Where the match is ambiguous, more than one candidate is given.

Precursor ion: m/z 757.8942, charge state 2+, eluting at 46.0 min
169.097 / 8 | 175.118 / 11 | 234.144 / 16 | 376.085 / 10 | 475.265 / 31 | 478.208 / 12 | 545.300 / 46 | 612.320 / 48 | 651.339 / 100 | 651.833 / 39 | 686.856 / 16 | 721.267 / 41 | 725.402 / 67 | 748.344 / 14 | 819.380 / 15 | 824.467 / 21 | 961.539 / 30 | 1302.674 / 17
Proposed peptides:
* AAAPDGAHVLHGSGVR, probability 0.99
Molecular formula: C64H103N23O20 | Precursor mass error: -0.7 ppm | Share of listed intensity explained: 70% | Bond coverage: 9 of 15 | Protein: Ser/Thr protein phosphatase family protein (SPO0289, Q5LX73) | Species: Ruegeria pomeroyi | Order not shown by the fragments: P4-D5, G6-A7, G12-V15
Assigned peaks:
mz,ion
175.118,y1 +R
475.265,y5
612.320,y6 +H
725.402,y7 +L
824.467,y8 +V
961.539,y9 +H
545.300,y11^2+ +GA
651.339,y13^2+ +PD
686.856,y14^2+ +A
169.097,AP internal

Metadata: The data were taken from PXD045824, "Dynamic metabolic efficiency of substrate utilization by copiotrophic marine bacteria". The study's record names Alteromonas macleodii and Ruegeria pomeroyi DSS-3. Experimental condition: strain: DSS-3; material: cells; medium: acetate. Protease: trypsin. Spectra from Orbitrap Fusion.